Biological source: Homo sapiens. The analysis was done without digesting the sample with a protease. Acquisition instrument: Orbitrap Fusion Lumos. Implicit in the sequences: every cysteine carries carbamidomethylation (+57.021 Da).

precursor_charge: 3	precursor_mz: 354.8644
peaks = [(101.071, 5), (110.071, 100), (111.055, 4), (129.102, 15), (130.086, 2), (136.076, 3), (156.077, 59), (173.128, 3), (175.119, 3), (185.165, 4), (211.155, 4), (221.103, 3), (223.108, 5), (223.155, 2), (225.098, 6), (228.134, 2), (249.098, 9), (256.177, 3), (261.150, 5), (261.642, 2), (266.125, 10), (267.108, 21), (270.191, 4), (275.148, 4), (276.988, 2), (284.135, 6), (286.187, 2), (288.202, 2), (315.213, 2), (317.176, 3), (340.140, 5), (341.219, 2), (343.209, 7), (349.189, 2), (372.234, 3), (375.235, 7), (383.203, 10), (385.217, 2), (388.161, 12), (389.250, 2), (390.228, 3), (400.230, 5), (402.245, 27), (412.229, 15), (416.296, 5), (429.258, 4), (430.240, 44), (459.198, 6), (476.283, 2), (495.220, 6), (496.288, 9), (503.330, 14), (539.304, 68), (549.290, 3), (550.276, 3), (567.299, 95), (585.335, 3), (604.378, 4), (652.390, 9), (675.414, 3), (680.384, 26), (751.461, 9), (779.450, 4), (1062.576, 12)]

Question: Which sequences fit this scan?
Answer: RVSSHLVQH
Posterior probability: 99%

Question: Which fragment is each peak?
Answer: 101.07 Q immonium; 110.07 H immonium; 156.08 y1; 228.13 internal-VQ; 256.18 b2; 266.13 y2-H2O; 267.11 y2-NH3; 275.15 b5-H2O(2+); 284.14 y2; 315.21 a3; 317.18 y5(2+); 341.22 internal-LVQ; 343.21 b3; 349.19 precursor-NH3(3+); 383.20 y3; 390.23 b7(2+); 402.25 a4; 412.23 b4-H2O; 430.24 b4; 496.29 y4; 539.30 a5; 549.29 b5-H2O; 550.28 b5-NH3; 567.30 b5; 652.39 a6; 680.38 b6; 751.46 a7; 779.45 b7; 1062.58 precursor
Probable second peptide in the scan: HSYATSIRK (3+, m/z 354.86): 225.10 b2; 388.16 b3; 416.30 y3; 459.20 b4; 503.33 y4; 604.38 y5; 675.41 y6